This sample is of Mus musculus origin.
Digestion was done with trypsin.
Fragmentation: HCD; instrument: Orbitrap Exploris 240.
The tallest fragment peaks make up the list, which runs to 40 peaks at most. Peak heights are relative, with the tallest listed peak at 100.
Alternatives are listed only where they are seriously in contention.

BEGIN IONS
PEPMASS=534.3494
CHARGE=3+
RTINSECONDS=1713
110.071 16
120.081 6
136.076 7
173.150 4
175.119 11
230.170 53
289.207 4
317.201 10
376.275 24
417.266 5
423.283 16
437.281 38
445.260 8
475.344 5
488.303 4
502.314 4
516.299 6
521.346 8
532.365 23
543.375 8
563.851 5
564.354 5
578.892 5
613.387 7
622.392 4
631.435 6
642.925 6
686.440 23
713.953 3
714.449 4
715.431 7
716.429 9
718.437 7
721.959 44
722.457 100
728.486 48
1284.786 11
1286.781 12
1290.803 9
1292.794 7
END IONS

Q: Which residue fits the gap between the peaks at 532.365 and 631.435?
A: The residue matching the gap of 99.070 is valine (V), residue mass 99.068.

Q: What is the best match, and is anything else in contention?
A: [TMT6plex]-SQAK[TMT6plex]PVGVK[TMT6plex]
ID confidence: confident
Next best: none

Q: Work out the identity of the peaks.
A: 376.275 (y1), 475.344 (y2), 532.365 (y3), 631.435 (y4), 728.486 (y5), 543.375 (y6²⁺), 578.892 (y7²⁺), 642.925 (y8²⁺), 317.201 (b1), 445.260 (b2), 516.299 (b3), 437.281 (b4²⁺), 563.851 (b7²⁺), 613.387 (b8²⁺), 289.207 (a1), 417.266 (a2), 488.303 (a3), 230.170 (intact tag), 564.354 (b7²⁺ M+1)

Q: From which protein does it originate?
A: Activator of 90 kDa heat shock protein ATPase homolog 1 (Ahsa1, Q8BK64), residues 195 to 203.